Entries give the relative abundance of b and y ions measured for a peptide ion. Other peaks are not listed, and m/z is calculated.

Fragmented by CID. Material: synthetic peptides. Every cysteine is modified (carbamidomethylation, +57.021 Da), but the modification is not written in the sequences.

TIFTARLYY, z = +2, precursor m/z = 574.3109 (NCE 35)
m=182.0812 h=54.0 [y1]; m=215.1390 h=19.0 [b2]
m=345.1445 h=14.0 [y2]; m=345.7003 h=2.0 [b6 2+]
m=362.2074 h=5.0 [b3]; m=393.7109 h=1.0 [y6 2+]
m=402.2423 h=1.0 [b7 2+]; m=458.2286 h=26.0 [y3]
m=463.2551 h=3.0 [b4]; m=467.2451 h=27.0 [y7 2+]
m=483.7740 h=74.0 [b8 2+]; m=523.7871 h=1.0 [y8 2+]
m=534.2922 h=2.0 [b5]; m=614.3297 h=10.0 [y4]
m=685.3668 h=8.0 [y5]; m=690.3933 h=17.0 [b6]
m=786.4145 h=16.0 [y6]; m=803.4774 h=18.0 [b7]
m=933.4828 h=93.0 [y7]; m=966.5407 h=100.0 [b8]

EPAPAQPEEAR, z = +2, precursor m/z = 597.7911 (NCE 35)
m=175.1190 h=3.0 [y1]; m=227.1026 h=4.0 [b2]
m=246.1561 h=17.0 [y2]; m=298.1397 h=5.0 [b3]
m=375.1987 h=16.0 [y3]; m=449.2249 h=100.0 [y8 2+]
m=466.2296 h=3.0 [b5]; m=484.7434 h=43.0 [y9 2+]
m=504.2412 h=3.0 [y4]; m=533.2698 h=2.0 [y10 2+]
m=601.2940 h=46.0 [y5]; m=729.3526 h=41.0 [y6]
m=800.3897 h=4.0 [y7]; m=897.4424 h=18.0 [y8]
m=949.4261 h=2.0 [b9]; m=968.4796 h=2.0 [y9]

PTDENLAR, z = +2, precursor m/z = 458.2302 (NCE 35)
m=175.1190 h=7.0 [y1]; m=199.1077 h=20.0 [b2]
m=246.1561 h=11.0 [y2]; m=314.1347 h=9.0 [b3]
m=359.2401 h=11.0 [y3]; m=409.7038 h=2.0 [y7 2+]
m=443.1772 h=9.0 [b4]; m=473.2831 h=21.0 [y4]
m=557.2202 h=2.0 [b5]; m=602.3256 h=22.0 [y5]
m=670.3043 h=4.0 [b6]; m=717.3526 h=100.0 [y6]
m=741.3414 h=2.0 [b7]; m=818.4003 h=53.0 [y7]

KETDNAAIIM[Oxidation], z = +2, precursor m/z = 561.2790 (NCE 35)
m=166.0532 h=19.0 [y1]; m=279.1373 h=59.0 [y2]
m=359.1925 h=2.0 [b3]; m=365.6719 h=4.0 [b7 2+]
m=392.2214 h=19.0 [y3]; m=422.2140 h=5.0 [b8 2+]
m=463.2585 h=11.0 [y4]; m=474.2195 h=2.0 [b4]
m=478.7560 h=12.0 [b9 2+]; m=534.2956 h=6.0 [y5]
m=588.2624 h=3.0 [b5]; m=648.3385 h=2.0 [y6]
m=659.2995 h=14.0 [b6]; m=730.3366 h=24.0 [b7]
m=763.3655 h=1.0 [y7]; m=843.4207 h=100.0 [b8]
m=864.4131 h=3.0 [y8]; m=956.5048 h=96.0 [b9]
m=993.4557 h=1.0 [y9]

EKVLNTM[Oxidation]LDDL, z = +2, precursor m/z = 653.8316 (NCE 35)
m=247.1288 h=20.4 [y2]; m=258.1448 h=9.7 [b2]
m=343.1976 h=3.2 [b6 2+]; m=357.2133 h=10.8 [b3]
m=362.1558 h=9.7 [y3]; m=416.7153 h=1.1 [b7 2+]
m=470.2973 h=38.7 [b4]; m=473.2573 h=5.4 [b8 2+]
m=475.2399 h=23.7 [y4]; m=530.7708 h=15.1 [b9 2+]
m=584.3402 h=21.5 [b5]; m=588.2843 h=50.5 [b10 2+]
m=589.3103 h=46.2 [y10 2+]; m=622.2753 h=100.0 [y5]
m=685.3879 h=9.7 [b6]; m=723.3229 h=52.7 [y6]
m=832.4233 h=21.5 [b7]; m=837.3658 h=69.9 [y7]
m=945.5074 h=24.7 [b8]; m=950.4500 h=21.5 [y8]
m=1049.5183 h=30.1 [y9]; m=1060.5343 h=40.9 [b9]
m=1175.5613 h=9.7 [b10]

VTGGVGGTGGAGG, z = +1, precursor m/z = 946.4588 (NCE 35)
m=414.2347 h=11.6 [b5]; m=419.1885 h=4.7 [y6]
m=471.2562 h=18.6 [b6]; m=476.2100 h=30.2 [y7]
m=528.2776 h=4.7 [b7]; m=533.2314 h=74.4 [y8]
m=629.3253 h=18.6 [b8]; m=632.2998 h=11.6 [y9]
m=686.3468 h=11.6 [b9]; m=689.3213 h=27.9 [y10]
m=743.3682 h=14.0 [b10]; m=746.3428 h=100.0 [y11]
m=814.4053 h=76.8 [b11]; m=847.3904 h=7.0 [y12]
m=871.4268 h=25.6 [b12]

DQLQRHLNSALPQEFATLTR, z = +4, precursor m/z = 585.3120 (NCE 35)
m=276.1666 h=7.0 [y2]; m=354.7056 h=19.0 [y6 2+]
m=389.2507 h=12.0 [y3]; m=389.7014 h=2.0 [b6 2+]
m=419.2269 h=2.0 [y7 2+]; m=458.5810 h=2.0 [b12 3+]
m=490.2984 h=31.0 [y4]; m=501.2672 h=31.0 [b13 3+]
m=503.2649 h=1.0 [b8 2+]; m=531.7825 h=7.0 [y9 2+]
m=544.2814 h=86.0 [b14 3+]; m=561.3355 h=27.0 [y5]
m=566.6371 h=1.0 [y15 3+]; m=593.3042 h=22.0 [b15 3+]
m=616.9832 h=52.0 [b16 3+]; m=638.8415 h=100.0 [b11 2+]
m=641.3365 h=2.0 [b5]; m=650.6658 h=20.0 [b17 3+]
m=687.3679 h=2.0 [b12 2+]; m=688.3605 h=2.0 [b18 3+]
m=699.0518 h=1.0 [y18 3+]; m=708.4039 h=14.0 [y6]
m=722.0430 h=6.0 [b19 3+]; m=751.3972 h=29.0 [b13 2+]
m=778.3954 h=1.0 [b6]; m=815.9185 h=90.0 [b14 2+]
m=837.4465 h=10.0 [y7]; m=889.4526 h=4.0 [b15 2+]
m=975.4951 h=1.0 [b17 2+]

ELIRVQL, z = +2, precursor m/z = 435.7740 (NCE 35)
m=132.1019 h=34.6 [y1]; m=243.1339 h=42.3 [b2]
m=260.1605 h=42.3 [y2]; m=306.1974 h=11.5 [b5 2+]
m=314.7107 h=11.5 [y5 2+]; m=356.2180 h=23.1 [b3]
m=359.2289 h=26.9 [y3]; m=370.2267 h=100.0 [b6 2+]
m=371.2527 h=7.7 [y6 2+]; m=512.3191 h=3.8 [b4]
m=515.3300 h=46.1 [y4]; m=611.3875 h=30.8 [b5]
m=628.4141 h=23.1 [y5]; m=739.4461 h=38.5 [b6]

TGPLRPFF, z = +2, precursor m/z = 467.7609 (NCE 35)
m=159.0764 h=1.0 [b2]; m=166.0863 h=3.0 [y1]
m=369.2133 h=1.0 [b4]; m=385.2214 h=7.0 [b7 2+]
m=388.7263 h=100.0 [y6 2+]; m=410.2074 h=12.0 [y3]
m=417.2371 h=8.0 [y7 2+]; m=525.3143 h=13.0 [b5]
m=566.3085 h=6.0 [y4]; m=679.3926 h=2.0 [y5]
m=769.4355 h=5.0 [b7]; m=776.4454 h=6.0 [y6]